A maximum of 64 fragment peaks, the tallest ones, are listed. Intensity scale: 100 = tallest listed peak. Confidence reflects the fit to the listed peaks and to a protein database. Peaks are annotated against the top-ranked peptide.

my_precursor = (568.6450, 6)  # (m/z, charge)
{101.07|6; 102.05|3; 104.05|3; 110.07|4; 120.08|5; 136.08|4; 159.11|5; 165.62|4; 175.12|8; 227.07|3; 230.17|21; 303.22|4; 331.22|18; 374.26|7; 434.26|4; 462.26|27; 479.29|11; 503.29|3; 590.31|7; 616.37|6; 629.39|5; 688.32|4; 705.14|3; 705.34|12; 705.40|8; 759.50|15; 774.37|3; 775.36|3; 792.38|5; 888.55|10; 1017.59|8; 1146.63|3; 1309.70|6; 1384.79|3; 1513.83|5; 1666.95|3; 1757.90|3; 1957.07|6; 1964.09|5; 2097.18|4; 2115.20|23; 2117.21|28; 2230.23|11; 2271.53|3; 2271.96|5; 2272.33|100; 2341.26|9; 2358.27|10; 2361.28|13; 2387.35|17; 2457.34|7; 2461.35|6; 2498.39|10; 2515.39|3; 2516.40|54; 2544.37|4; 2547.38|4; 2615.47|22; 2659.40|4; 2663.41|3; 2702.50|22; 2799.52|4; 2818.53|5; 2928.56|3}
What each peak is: y1 +R = 175.12, y4 +INK(+229.16) = 759.50, y5 +E = 888.55, y6 +E = 1017.59, y7 +E = 1146.63, y8 +Y = 1309.70, y9 +K(+229.16) = 1666.95, y12 +FK(+229.16)T = 2272.33, y13 +D = 2387.35, y14 +E = 2516.40, y15 +V = 2615.47, y16 +S = 2702.50, b1 +(+229.16)-T = 331.22, b2 +M = 462.26, b3 +Q = 590.31, b4 +D = 705.34, b5 +S = 792.38, y3-NH3 = 629.39, y14-H2O = 2498.39, y17-H2O = 2799.52, y18-NH3 = 2928.56, b4-NH3 = 688.32, b5-H2O = 774.37, b5-NH3 = 775.36, a1 = 303.22, a2 = 434.26, Imm-Q = 101.07, Imm-E = 102.05, Imm-M = 104.05, Imm-F = 120.08, Imm-Y = 136.08, whole tag = 230.17
Match: (+229.16)-TMQDSVEDFK(+229.16)TK(+229.16)YEEEINK(+229.16)R - high, 99%
Molecular formula: C138[13C]16H248N32[15N]4O47S; Calculated mass: 3405.8261 Da; Share of listed intensity explained: 66%; Bond coverage: 15 of 19; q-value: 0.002; Taxon: Homo sapiens; Observed mass: 3405.826 Da; Residues whose order the peaks leave open: F9-T11, I17-K19

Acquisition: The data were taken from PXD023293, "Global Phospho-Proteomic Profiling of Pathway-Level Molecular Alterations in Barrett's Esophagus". Organism: Homo sapiens. The sample: material: esophageal biopsy; multiplexed: Barrett's esophagus, paired adjacent normal and non-Barrett's control biopsies. The proteins were cleaved with trypsin. Source instrument: Q Exactive HF-X. Multiply charged fragments may be listed at their singly charged m/z, since the data were charge-deconvoluted.